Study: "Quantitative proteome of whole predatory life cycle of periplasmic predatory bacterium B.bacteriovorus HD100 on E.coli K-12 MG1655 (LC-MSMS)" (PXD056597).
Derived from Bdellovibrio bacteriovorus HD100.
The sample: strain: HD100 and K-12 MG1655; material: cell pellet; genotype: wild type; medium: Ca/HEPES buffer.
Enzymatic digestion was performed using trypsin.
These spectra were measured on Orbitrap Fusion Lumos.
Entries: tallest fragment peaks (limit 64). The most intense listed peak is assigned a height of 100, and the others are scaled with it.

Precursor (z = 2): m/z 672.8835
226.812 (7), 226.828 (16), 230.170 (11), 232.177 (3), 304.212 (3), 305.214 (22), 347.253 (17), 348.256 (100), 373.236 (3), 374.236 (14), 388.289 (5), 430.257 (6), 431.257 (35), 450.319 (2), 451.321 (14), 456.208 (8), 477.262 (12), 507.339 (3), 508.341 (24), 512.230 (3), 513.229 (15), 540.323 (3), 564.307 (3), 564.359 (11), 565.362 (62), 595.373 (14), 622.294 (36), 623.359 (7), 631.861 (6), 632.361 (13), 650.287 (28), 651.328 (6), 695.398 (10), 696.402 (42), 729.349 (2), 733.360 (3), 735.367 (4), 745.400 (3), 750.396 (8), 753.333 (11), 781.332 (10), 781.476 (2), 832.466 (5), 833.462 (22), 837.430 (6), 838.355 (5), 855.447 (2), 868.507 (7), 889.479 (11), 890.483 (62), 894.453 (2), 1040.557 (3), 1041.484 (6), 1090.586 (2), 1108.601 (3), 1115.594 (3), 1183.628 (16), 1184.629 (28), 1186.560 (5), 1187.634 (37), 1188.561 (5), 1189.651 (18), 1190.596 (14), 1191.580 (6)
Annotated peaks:
- y1 +K[TMTpro], 451.321
- y2 +G, 508.341
- y3 +S, 595.373
- y5 +SV, 781.476
- y6 +S, 868.507
- b2 +[TMTpro]-GD, 477.262
- b4 +SS, 651.328
- b5 +V, 750.396
- b6 +S, 837.430
- b7 +G, 894.453
- tag ion, 305.214
Top candidate: [TMTpro]-GDSSVSGK[TMTpro] 90%
PTMs: a TMTpro tag on the N-terminus and a TMTpro tag on K8
Formula: C44[13C]14H99N11[15N]4O20
Bonds covered: 6 of 7
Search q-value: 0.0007
From protein: Probable cytochrome C-type biogenesis protein (Bd1606, Q6MMM1)
Location: 198-205
Precursor neutral mass: 1343.752 Da